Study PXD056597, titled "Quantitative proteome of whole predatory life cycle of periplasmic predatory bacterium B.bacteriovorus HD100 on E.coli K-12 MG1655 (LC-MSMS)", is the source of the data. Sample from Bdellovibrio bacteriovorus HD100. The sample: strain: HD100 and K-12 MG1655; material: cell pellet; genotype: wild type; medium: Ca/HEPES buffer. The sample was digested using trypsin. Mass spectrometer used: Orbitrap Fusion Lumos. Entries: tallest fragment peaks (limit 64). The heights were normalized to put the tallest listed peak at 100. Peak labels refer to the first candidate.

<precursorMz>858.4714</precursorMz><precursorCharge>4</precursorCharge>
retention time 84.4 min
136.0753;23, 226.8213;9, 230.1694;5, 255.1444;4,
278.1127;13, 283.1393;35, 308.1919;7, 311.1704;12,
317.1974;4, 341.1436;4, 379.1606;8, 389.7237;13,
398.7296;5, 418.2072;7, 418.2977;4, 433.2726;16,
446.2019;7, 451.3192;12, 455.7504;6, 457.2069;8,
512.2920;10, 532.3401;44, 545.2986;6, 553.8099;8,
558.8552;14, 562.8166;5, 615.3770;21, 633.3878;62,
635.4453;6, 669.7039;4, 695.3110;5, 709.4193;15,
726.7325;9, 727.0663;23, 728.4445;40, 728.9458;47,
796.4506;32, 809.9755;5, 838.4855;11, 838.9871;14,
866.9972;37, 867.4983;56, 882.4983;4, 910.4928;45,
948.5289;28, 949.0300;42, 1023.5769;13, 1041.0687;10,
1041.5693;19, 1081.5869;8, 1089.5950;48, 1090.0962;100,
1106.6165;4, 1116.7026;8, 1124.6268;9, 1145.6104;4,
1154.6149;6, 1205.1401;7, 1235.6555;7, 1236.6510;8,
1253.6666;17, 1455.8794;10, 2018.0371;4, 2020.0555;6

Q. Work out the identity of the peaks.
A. {"immonium Y": 136.08, "internal YN": 278.11, "internal PGQ": 283.14, "internal TYN": 379.16, "b2": 433.27, "internal PGQY": 446.20, "y1": 451.32, "b3": 532.34, "y7^2": 558.86, "b4-H2O": 615.38, "b4": 633.39, "y3": 635.45, "y17^3": 726.73, "y17^3+i": 727.07, "y10^2": 728.44, "y10^2+i": 728.95, "b5": 796.45, "y11^2": 809.98, "y12^2": 838.49, "y12^2+i": 838.99, "y13^2": 867.00, "y13^2+i": 867.50, "a6": 882.50, "b6": 910.49, "y14^2": 948.53, "y14^2+i": 949.03, "b7": 1023.58, "y16^2": 1041.07, "y16^2+i": 1041.57, "y17^2": 1089.60, "y17^2+i": 1090.10, "b8-H2O": 1106.62, "y7": 1116.70, "b8": 1124.63, "y18-NH3^2": 1145.61, "b9-H2O": 1235.66, "b9-NH3": 1236.65, "b9": 1253.67, "y10": 1455.88}

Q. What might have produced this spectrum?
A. [+304.2071]-GAVTYNLTEPGQYGGYPLEPLRDALK[+304.2071]
Probability: 99%
Competing matches: -

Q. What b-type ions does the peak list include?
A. b2, b3, b4, b5, b6, b7, b8 and b9.

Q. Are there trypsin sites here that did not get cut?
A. 1, namely after R22.

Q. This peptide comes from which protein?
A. UDP-3-O-acylglucosamine N-acyltransferase (lpxD, Q6MPA8), residues 303 to 328.

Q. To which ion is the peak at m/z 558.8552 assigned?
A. m/z 558.8552, ion y7^2, the last 7 residues (PLRDALK), charge 2+.